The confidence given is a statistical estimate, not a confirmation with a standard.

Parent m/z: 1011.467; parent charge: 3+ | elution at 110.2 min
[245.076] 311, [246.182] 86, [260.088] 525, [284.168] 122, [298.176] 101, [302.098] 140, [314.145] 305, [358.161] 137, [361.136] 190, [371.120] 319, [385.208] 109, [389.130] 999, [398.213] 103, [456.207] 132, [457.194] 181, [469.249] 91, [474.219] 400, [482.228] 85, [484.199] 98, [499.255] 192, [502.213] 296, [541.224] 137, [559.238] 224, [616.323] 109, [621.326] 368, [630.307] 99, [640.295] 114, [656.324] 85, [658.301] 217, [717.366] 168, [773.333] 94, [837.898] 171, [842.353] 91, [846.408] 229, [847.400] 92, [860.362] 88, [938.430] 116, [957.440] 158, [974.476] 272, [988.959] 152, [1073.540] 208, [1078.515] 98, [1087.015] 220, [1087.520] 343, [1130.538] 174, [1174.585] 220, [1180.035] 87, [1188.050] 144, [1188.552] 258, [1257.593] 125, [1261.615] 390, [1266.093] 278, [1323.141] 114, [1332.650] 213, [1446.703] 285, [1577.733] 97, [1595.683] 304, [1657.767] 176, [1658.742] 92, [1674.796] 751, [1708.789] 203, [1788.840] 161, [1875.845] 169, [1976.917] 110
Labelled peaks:
y_2 +HK: 284.168
y_3 +N: 398.213
y_4 +A: 469.249
y_5 +F: 616.323
y_6 +T: 717.366
y_7 +E: 846.408
y_8 +Q: 974.476
y_9 +V: 1073.540
y_10 +T: 1174.585
y_11 +S: 1261.615
y_12 +A: 1332.650
y_13 +N: 1446.703
y_14 +M: 1577.733
y_15 +P: 1674.796
y_15++: 837.898
y_16 +N: 1788.840
y_17 +S: 1875.845
y_17++: 938.430
y_18 +T: 1976.917
y_18++: 988.959
y_20++ +PV: 1087.015
y_21++ +S: 1130.538
y_22++ +D: 1188.050
y_24++ +GV: 1266.093
b_3 +SGD: 260.088
b_4 +E: 389.130
b_5 +I: 502.213
b_6 +G: 559.238
b_7 +V: 658.301
b_8 +D: 773.333
b_9 +S: 860.362
y_8-NH3: 957.440
y_15-NH3: 1657.767
y_20-NH3++: 1078.515
y_24-NH3++: 1257.593
b_4-H2O: 371.120
b_5-H2O: 484.199
b_6-H2O: 541.224
b_7-H2O: 640.295
b_9-H2O: 842.353
a_4: 361.136
a_5: 474.219
a_7: 630.307
int DE: 245.076
int PVT: 298.176
int GDE: 302.098
int DEI: 358.161
int IGVD: 385.208
y_20++ isotope: 1087.520
y_22++ isotope: 1188.552
Possible peptides: {"SGDEIGVDSPVTSNPMNASTVQETFANHK": 0.99}
Chemical formula: C126H198N36O49S
Share of listed intensity explained: 82%
Cleavages seen: 24 of 28

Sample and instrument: Material from Arabidopsis thaliana was analysed. Sample conditions: material: seedlings; time: 8 days growth, 6 h biotin labelling; medium: liquid medium; extract: streptavidin-purified biotinylated proteins, on-bead trypsin digest. Proteins were cut into peptides with trypsin. The spectra were recorded on Q Exactive Plus.